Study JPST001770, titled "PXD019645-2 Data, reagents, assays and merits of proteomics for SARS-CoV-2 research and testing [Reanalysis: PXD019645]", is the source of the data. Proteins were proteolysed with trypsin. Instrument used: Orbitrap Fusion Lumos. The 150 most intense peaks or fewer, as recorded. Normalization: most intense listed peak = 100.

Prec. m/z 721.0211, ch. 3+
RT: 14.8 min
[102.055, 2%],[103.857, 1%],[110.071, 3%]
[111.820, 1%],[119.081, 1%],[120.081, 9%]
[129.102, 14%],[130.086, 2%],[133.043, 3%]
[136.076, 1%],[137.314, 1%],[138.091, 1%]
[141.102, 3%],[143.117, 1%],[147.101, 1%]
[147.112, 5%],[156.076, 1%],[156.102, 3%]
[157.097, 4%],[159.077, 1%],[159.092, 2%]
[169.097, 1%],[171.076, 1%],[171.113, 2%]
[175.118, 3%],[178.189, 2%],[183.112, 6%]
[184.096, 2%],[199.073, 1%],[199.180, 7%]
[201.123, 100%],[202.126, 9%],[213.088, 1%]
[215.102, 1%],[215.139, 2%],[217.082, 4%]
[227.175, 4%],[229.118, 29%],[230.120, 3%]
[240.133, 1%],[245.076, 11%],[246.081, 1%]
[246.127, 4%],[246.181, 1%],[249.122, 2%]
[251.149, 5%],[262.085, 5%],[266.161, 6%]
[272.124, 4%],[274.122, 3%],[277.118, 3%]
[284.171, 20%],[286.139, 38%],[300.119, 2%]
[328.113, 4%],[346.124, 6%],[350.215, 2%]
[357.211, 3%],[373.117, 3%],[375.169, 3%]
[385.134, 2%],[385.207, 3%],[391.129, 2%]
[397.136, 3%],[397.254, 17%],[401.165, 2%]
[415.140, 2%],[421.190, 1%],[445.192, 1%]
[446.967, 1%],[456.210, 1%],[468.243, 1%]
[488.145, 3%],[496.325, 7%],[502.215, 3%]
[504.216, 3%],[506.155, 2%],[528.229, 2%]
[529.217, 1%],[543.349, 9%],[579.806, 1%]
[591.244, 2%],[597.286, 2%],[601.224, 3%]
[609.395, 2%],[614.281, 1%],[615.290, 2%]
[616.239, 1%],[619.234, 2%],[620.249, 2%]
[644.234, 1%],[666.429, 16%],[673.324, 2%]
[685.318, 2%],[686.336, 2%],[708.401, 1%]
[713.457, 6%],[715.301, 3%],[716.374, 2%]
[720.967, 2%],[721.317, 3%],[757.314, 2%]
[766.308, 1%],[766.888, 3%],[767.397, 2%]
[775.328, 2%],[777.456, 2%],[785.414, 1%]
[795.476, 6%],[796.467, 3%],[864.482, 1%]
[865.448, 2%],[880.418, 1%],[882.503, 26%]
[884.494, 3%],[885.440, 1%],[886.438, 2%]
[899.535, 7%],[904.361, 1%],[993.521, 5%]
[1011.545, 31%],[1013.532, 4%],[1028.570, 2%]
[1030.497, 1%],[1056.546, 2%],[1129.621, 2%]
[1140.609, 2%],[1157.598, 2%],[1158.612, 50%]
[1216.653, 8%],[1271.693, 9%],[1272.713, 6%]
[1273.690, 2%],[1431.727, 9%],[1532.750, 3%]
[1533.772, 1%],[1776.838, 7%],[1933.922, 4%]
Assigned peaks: 147.11 -> y1 +K; 284.17 -> y2 +H; 397.25 -> y3 +L; 496.33 -> y4 +V; 666.43 -> y6 +GL; 795.48 -> y7 +E; 882.50 -> y8 +S; 1011.55 -> y9 +E; 1158.61 -> y10 +F; 579.81 -> y10++; 1271.69 -> y11 +L; 1431.73 -> y12 +C(cam); 716.37 -> y12++; 766.89 -> y13++ +T; 1776.84 -> y15 +DE; 229.12 -> b2 +DL; 286.14 -> b3 +G; 385.21 -> b4 +V; 129.10 -> y1-H2O; 130.09 -> y1-NH3; 266.16 -> y2-H2O; 777.46 -> y7-H2O; 1140.61 -> y10-H2O; 880.42 -> y15-NH3++; 201.12 -> a2; 357.21 -> a4; 143.12 -> int(LG-CO); 157.10 -> int(GV); 171.11 -> int(LG); 199.07 -> int(ES-H2O); 215.10 -> int(VD); 217.08 -> int(ES); 245.08 -> int(DE); 246.13 -> int(C(cam)L-CO); 249.12 -> int(FE-CO); 251.15 -> int(LH); 262.09 -> int(TC(cam)); 272.12 -> int(GVD); 274.12 -> int(C(cam)L); 277.12 -> int(FE); 328.11 -> int(DET-H2O); 346.12 -> int(DET); 373.12 -> int(ETC(cam)-H2O); 375.17 -> int(TC(cam)L); 391.13 -> int(ETC(cam)); 401.17 -> int(GVDE); 421.19 -> int(C(cam)LF); 445.19 -> int(VDET); 506.16 -> int(DETC(cam)); 102.06 -> immonium E; 110.07 -> immonium H; 120.08 -> immonium F; 133.04 -> immonium C(cam); 202.13 -> a2 isotope; 230.12 -> b2 isotope; 246.08 -> int(DE) isotope
Suggested sequence: DLGVDETC(cam)LFESEGLVLHK
Probability: 0.99
Next best: none
Mods: carbamidomethylation on C8; Elemental formula: C94H149N23O33S; Calculated mass: 2160.0409 Da; Mass error: +0.3 ppm; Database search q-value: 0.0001